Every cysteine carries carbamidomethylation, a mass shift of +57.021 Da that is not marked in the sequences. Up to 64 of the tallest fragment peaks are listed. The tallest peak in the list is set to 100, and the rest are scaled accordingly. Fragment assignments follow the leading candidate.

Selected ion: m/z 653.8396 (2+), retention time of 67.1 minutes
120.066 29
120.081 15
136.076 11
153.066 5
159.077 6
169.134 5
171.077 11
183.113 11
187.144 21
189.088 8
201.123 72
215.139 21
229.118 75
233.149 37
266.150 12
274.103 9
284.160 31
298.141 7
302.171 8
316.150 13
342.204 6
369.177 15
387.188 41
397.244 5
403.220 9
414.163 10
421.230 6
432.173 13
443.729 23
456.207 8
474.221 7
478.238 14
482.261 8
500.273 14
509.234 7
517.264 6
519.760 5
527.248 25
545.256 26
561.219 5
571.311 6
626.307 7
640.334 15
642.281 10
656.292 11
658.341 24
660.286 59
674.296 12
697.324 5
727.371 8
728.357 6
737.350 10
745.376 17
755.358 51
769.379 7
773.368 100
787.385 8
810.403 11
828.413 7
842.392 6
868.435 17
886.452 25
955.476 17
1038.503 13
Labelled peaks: 120.066 [y1 +T] | 233.149 [y2 +I] | 421.230 [y4 +ST] | 229.118 [b2 +VE] | 316.150 [b3 +S] | 387.188 [b4 +A] | 474.221 [b5 +S] | 545.256 [b6 +A] | 660.286 [b7 +D] | 773.368 [b8 +L] | 886.452 [b9 +I] | 215.139 [y2-H2O] | 403.220 [y4-H2O] | 298.141 [b3-H2O] | 369.177 [b4-H2O] | 456.207 [b5-H2O] | 527.248 [b6-H2O] | 755.358 [b8-H2O] | 868.435 [b9-H2O] | 955.476 [b10-H2O] | 201.123 [a2] | 517.264 [a6] | 745.376 [a8] | 159.077 [int SA] | 171.077 [int ST-H2O] | 189.088 [int ST] | 274.103 [int SAD] | 284.160 [int IST-H2O] | 302.171 [int IST] | 342.204 [int DLI]
Top hit: VESASADLISTIT, probability 0.99
Mods: none; Calculated monoisotopic mass: 1305.6664 Da; Share of listed intensity explained: 68%; Bond coverage: 10 of 12; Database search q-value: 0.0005; Taxon: Aspergillus oryzae; Measured neutral mass: 1305.665 Da; Peptide ends: one end was not made by the enzyme; Order not fixed by the main ion series: V1-E2, S10-T11

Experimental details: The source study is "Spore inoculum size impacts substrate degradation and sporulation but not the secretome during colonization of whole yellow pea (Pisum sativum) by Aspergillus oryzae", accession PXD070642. Organisms in this study: Lathyrus oleraceus and Aspergillus oryzae RIB40. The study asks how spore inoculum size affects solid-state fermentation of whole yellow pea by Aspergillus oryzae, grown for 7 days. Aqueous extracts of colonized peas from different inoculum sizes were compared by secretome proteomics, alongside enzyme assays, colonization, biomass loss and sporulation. Proteolysis was carried out with trypsin. The mass spectrometer was Orbitrap Exploris 480.